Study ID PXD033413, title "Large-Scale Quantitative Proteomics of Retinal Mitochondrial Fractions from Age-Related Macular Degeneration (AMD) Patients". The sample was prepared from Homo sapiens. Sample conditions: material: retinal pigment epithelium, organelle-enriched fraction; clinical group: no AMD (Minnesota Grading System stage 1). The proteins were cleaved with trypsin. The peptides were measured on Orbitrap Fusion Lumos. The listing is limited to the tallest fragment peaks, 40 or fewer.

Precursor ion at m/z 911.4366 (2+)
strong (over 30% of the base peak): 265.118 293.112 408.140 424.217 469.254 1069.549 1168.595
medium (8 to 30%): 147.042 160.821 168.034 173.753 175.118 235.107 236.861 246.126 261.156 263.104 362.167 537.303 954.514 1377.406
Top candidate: YEDFVVDGFNVLYNK, 99%
Modifications: none
Theoretical neutral mass: 1820.8621 Da
Explained intensity: 70%
Cleavages seen: 8 of 14
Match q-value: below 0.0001
Protein match: Pyridoxal-dependent decarboxylase domain-containing protein 1 (PDXDC1, Q6P996)
Protein's organism: Homo sapiens
Order not fixed by the main ion series: Y1-E2, F4-V5, G8-V11, N14-K15
Fragment ions: 408.140 = b3, 1168.595 = y10, 293.112 = b2, 424.217 = y3, 1069.549 = y9, 265.118 = a2, 261.156 = y2, 954.514 = y8, 537.303 = y4, 263.104 = internal DF, 235.107 = internal DF-CO